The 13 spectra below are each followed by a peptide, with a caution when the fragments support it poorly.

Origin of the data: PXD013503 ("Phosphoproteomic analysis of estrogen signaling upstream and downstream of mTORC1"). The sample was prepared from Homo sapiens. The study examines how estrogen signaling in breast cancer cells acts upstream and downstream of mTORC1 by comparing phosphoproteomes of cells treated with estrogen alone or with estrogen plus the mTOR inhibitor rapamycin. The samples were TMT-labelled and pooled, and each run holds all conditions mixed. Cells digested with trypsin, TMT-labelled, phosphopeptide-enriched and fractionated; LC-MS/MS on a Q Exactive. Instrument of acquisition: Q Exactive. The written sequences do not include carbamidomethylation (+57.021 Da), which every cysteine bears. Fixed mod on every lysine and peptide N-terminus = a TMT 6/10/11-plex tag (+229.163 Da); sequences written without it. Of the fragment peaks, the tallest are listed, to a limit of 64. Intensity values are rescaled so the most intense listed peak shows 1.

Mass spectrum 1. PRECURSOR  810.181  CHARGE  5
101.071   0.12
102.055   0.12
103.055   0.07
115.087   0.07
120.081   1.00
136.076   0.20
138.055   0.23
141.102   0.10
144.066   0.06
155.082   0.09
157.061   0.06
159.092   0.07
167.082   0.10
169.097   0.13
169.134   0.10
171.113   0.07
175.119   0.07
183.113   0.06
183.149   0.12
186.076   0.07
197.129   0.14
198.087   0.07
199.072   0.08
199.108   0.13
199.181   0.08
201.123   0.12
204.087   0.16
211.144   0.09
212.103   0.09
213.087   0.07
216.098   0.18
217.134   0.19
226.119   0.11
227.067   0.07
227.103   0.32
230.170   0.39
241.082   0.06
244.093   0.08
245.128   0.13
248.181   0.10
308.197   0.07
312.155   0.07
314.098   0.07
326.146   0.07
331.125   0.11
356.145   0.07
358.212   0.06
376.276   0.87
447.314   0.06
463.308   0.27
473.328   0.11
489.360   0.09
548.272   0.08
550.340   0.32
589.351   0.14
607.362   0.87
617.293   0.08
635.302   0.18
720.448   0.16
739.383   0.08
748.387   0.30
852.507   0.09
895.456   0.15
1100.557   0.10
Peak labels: nothing assigned
Assignment: not identified

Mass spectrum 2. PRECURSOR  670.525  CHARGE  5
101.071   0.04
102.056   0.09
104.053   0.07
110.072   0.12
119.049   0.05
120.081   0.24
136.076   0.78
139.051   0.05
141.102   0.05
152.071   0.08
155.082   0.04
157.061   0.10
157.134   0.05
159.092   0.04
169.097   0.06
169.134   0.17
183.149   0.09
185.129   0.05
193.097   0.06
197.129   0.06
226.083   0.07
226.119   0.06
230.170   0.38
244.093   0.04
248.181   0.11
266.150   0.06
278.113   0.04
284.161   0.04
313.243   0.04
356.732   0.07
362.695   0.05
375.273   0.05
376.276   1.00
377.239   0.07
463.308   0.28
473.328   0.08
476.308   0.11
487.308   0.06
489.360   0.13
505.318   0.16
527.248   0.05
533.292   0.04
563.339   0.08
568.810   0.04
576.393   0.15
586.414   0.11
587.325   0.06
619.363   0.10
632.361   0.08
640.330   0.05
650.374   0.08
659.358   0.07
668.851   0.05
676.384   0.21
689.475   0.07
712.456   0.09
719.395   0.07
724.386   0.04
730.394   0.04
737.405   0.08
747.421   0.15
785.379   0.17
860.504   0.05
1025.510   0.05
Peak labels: nothing assigned
Assignment: unassigned

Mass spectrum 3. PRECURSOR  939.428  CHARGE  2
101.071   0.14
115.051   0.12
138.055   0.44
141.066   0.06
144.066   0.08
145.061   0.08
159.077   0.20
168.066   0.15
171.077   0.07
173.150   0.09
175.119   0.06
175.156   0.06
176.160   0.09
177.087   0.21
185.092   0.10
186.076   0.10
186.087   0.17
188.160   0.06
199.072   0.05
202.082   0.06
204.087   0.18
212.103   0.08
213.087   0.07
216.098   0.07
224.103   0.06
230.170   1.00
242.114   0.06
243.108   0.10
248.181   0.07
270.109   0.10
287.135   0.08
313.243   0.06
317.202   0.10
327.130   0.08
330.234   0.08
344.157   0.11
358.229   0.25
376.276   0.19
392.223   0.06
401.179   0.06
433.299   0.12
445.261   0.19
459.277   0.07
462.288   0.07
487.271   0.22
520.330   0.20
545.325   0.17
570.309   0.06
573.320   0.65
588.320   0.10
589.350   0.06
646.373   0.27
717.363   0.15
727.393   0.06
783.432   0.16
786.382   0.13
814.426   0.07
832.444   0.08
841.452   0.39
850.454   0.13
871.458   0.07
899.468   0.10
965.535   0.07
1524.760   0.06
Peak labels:
376.28: y1
433.30: y2
520.33: y3
358.23: b1
487.27: b2
588.32: b3
717.36: b4
589.35: y4-H3PO4
646.37: y5-H3PO4
783.43: y6-H3PO4
392.22: y6-H3PO4++
570.31: b3-H2O
786.38: b5-H3PO4
899.47: b6-H3PO4
330.23: a1
459.28: a2
101.07: Imm-Q
230.17: intact tag
Assignment: QETES[+79.9663]LHGS[+79.9663]SGK, probability 98%
Modified residues: phosphorylation on S5 and phosphorylation on S9; Calculated mass: 1876.8375 Da; Intensity explained: 38%; Source protein: Exocyst complex component 1 (EXOC1, Q9NV70); Position in protein: 455-466; Order not shown by the fragments: S5-S9

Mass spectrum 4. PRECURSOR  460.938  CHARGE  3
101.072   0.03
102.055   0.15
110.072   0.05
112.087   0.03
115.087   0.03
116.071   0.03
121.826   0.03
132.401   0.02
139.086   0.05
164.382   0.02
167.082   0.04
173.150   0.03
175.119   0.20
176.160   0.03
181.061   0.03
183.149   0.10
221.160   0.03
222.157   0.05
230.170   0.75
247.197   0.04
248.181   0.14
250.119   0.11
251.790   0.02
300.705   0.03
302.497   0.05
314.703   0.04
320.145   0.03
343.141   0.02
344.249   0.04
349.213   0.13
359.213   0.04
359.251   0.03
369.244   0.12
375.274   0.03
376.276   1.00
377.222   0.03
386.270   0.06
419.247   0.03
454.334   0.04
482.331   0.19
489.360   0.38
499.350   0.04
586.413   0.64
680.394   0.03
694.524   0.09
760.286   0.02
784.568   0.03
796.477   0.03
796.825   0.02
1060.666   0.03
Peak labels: nothing assigned
Assignment: not identified

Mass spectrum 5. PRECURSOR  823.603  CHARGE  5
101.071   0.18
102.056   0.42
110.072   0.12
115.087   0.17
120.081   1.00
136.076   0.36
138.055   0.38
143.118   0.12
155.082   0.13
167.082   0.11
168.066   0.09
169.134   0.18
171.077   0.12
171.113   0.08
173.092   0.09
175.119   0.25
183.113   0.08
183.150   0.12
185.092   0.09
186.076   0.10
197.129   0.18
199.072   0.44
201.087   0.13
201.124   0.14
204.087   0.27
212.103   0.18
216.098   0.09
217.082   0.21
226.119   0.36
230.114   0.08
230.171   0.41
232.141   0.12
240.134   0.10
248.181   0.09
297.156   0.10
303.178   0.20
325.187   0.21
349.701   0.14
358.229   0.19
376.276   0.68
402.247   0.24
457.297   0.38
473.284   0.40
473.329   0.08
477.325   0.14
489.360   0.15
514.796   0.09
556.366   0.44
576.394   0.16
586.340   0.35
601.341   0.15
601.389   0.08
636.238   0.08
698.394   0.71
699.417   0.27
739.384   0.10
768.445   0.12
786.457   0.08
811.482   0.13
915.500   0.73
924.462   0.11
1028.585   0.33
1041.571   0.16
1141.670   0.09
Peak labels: nothing assigned
Assignment: unassigned

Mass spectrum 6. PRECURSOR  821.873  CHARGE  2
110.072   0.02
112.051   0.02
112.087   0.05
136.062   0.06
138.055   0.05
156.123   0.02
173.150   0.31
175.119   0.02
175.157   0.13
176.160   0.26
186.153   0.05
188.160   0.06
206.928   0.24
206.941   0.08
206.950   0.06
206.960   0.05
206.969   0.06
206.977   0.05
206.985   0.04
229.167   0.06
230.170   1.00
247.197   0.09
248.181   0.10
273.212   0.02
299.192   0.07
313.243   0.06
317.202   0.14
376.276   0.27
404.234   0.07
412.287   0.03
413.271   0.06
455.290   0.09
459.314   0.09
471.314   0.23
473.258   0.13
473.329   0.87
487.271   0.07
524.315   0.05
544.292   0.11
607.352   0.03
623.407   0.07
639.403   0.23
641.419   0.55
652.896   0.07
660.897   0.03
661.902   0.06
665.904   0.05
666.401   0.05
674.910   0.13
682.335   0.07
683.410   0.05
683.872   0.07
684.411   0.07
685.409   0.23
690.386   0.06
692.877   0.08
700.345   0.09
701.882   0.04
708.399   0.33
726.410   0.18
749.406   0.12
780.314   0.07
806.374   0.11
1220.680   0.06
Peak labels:
376.28: y1
473.33: y2
641.42: y4
317.20: b1
623.41: y4-H2O
455.29: b2-H2O
112.09: Imm-R-NH3
230.17: intact tag
Assignment: SRS[+79.9663]T[+79.9663]T[+79.9663]PAPK, probability 45%; S[+79.9663]RS[+79.9663]TT[+79.9663]PAPK, probability 35%; S[+79.9663]RST[+79.9663]T[+79.9663]PAPK, probability 15%
The fragments leave the site open.
Source protein: Serine/arginine repetitive matrix protein 2 (SRRM2, Q9UQ35); Position in protein: 248-256

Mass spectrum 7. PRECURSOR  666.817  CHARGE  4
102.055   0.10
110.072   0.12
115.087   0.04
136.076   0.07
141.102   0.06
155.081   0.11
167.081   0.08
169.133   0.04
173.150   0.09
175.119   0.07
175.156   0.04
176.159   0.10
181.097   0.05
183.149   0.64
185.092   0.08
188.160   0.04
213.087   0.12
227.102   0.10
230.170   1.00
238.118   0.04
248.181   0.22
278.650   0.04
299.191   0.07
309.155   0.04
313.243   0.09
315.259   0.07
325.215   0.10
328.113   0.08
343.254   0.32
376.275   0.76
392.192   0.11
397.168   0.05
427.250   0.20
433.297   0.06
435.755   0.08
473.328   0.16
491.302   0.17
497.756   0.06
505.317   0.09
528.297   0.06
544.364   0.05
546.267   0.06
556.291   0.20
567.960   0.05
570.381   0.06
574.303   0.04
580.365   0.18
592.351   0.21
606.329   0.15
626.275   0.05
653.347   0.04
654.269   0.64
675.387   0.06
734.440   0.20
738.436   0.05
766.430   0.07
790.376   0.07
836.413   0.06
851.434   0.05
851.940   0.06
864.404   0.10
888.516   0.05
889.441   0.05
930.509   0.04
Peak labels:
376.28: y1
491.30: y2
606.33: y3
397.17: b1
654.27: b3
864.40: b5
790.38: y5-H3PO4
889.44: y6-H3PO4
851.43: y11-H3PO4++
427.25: b2-H3PO4
556.29: b3-H3PO4
653.35: b4-H3PO4
766.43: b5-H3PO4
626.28: a3
836.41: a5
328.11: internal PDD
102.06: Imm-E
230.17: intact tag
851.94: y11-H3PO4++ iso1
Assignment: S[+79.9663]QEPIPDDQKVS[+79.9663]DDDK with an M+1 precursor, probability 99%
Modified residues: phosphorylation on S1 and phosphorylation on S12; Calculated mass: 2662.2385 Da; Intensity explained: 46%; Source protein: Protein LYRIC (MTDH, Q86UE4); Position in protein: 415-430; Order not shown by the fragments: Q2-E3, P4-I5, P6-D13

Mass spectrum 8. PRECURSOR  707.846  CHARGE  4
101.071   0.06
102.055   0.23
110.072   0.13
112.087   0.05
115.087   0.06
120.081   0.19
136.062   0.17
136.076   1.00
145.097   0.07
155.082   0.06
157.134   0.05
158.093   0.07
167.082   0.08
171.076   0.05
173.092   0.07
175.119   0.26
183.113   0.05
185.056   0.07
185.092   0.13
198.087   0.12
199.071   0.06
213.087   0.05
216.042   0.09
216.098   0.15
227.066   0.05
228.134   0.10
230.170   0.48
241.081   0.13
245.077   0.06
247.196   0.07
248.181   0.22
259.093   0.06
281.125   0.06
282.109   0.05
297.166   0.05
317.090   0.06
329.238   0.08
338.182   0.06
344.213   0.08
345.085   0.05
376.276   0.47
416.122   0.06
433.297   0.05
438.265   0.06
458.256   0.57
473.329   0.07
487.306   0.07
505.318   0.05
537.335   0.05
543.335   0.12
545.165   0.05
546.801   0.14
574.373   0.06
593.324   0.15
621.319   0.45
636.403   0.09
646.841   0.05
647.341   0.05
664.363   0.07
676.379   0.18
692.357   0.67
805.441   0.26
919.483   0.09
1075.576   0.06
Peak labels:
175.12: y1
338.18: y2
676.38: y5
546.80: y8++
646.84: y10++
344.21: b1
458.26: b2
621.32: b3
692.36: b4
805.44: b5
919.48: b6
158.09: y1-NH3
1075.58: y8-NH3
593.32: a3
664.36: a4
145.10: internal AT-CO
155.08: internal AT-H2O
173.09: internal AT
198.09: internal NT-H2O
216.10: internal NT
228.13: internal LN
101.07: Imm-Q
102.06: Imm-E
112.09: Imm-R-NH3
136.08: Imm-Y
230.17: intact tag
647.34: y10++ iso1
Assignment: NNYALNTT[+79.9663]ATYAEPYRPIQYR, probability 30%; NNYALNT[+79.9663]TATYAEPYRPIQYR, probability 25%; NNYALNTTATY[+79.9663]AEPYRPIQYR, probability 25%; NNYALNTTAT[+79.9663]YAEPYRPIQYR, probability 20%
The fragments leave the site open.
Source protein: Plakophilin-4 (PKP4, Q99569); Position in protein: 468-488

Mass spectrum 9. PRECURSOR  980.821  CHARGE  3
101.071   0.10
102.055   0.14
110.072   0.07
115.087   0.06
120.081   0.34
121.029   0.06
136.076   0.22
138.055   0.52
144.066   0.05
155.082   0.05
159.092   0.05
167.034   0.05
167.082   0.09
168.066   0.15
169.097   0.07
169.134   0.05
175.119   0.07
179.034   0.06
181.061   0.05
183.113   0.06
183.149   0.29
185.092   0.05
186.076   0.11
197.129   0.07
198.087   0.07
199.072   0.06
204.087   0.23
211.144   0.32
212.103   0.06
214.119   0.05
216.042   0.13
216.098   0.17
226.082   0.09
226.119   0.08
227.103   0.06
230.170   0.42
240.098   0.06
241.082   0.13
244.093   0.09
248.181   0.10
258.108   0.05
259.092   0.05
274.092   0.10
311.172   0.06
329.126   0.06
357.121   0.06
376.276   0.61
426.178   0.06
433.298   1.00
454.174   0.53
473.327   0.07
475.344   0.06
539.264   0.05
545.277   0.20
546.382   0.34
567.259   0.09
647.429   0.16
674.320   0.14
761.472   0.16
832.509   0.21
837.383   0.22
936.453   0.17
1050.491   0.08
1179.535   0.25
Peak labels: nothing assigned
Assignment: none found

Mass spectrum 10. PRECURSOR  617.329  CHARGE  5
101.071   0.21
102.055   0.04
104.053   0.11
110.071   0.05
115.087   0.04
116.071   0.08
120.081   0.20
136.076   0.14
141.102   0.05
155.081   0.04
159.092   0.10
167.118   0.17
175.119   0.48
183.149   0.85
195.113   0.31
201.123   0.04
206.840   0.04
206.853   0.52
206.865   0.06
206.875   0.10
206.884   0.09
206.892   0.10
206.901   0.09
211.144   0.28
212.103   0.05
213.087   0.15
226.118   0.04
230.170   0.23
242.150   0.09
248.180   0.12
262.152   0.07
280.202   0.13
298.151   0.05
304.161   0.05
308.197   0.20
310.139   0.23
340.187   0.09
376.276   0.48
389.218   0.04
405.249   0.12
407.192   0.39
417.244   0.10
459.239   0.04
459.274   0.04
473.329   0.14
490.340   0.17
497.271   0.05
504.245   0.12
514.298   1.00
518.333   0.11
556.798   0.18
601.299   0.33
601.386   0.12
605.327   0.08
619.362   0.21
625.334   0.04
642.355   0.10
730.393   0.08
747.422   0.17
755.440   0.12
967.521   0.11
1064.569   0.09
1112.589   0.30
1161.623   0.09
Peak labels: nothing assigned
Assignment: unassigned

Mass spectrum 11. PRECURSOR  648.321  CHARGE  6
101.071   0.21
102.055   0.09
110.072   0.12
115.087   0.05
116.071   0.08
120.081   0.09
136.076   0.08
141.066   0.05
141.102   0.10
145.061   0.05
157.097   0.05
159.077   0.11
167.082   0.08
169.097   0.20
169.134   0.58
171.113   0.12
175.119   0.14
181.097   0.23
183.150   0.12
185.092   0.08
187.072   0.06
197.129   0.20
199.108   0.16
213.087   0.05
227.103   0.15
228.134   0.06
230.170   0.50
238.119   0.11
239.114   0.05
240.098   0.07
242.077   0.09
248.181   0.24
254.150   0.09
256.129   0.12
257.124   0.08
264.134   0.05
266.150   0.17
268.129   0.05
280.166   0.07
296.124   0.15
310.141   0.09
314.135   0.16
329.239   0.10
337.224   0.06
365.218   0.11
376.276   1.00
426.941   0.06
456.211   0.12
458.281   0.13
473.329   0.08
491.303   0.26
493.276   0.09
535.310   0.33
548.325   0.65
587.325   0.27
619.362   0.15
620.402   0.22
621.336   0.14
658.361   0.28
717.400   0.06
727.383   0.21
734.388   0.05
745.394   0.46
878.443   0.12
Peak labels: nothing assigned
Assignment: unassigned

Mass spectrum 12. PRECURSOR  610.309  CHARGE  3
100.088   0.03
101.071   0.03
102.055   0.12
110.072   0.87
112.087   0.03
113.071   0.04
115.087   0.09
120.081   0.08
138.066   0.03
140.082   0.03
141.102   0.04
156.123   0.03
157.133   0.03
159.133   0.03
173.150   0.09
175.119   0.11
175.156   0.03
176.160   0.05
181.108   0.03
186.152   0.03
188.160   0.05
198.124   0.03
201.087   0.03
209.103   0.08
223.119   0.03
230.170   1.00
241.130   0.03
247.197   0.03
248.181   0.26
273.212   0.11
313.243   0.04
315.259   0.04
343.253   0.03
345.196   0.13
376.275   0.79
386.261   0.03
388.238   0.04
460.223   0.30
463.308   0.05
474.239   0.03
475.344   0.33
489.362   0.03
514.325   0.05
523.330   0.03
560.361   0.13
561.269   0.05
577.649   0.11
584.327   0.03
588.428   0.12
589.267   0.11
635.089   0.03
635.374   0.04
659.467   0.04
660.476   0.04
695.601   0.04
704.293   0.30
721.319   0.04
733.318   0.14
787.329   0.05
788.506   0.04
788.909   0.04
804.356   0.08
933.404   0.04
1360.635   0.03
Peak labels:
376.28: y1
475.34: y2
588.43: y3
659.47: y4
788.51: y5
345.20: b1
460.22: b2
589.27: b3
704.29: b4
514.33: y7-H3PO4++
787.33: b5-H3PO4
561.27: a3
577.65: p-H3PO4+++
102.06: Imm-E
112.09: Imm-R-NH3
230.17: intact tag
Assignment: DDEDT[+79.9663]REALVK, probability 99%
Modified residues: phosphorylation on T5; Calculated mass: 1827.9021 Da; Intensity explained: 52%; Source protein: Telomeric repeat-binding factor 2-interacting protein 1 (TERF2IP, Q9NYB0); Position in protein: 373-383; Order not shown by the fragments: T5-R6

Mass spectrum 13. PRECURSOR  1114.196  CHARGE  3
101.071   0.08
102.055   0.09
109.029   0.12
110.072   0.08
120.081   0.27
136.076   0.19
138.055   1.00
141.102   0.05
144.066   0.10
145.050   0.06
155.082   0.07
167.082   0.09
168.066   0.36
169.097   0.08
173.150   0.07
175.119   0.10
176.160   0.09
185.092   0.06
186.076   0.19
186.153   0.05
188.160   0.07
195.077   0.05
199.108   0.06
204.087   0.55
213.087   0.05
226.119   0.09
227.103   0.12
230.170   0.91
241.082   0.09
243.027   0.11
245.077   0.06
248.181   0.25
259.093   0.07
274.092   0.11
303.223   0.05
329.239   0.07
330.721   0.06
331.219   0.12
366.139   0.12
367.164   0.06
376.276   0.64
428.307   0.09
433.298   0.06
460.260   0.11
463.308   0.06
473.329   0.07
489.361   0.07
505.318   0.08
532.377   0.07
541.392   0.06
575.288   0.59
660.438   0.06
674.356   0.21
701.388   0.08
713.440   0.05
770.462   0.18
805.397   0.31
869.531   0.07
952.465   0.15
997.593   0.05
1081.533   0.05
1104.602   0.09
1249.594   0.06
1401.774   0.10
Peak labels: nothing assigned
Assignment: unknown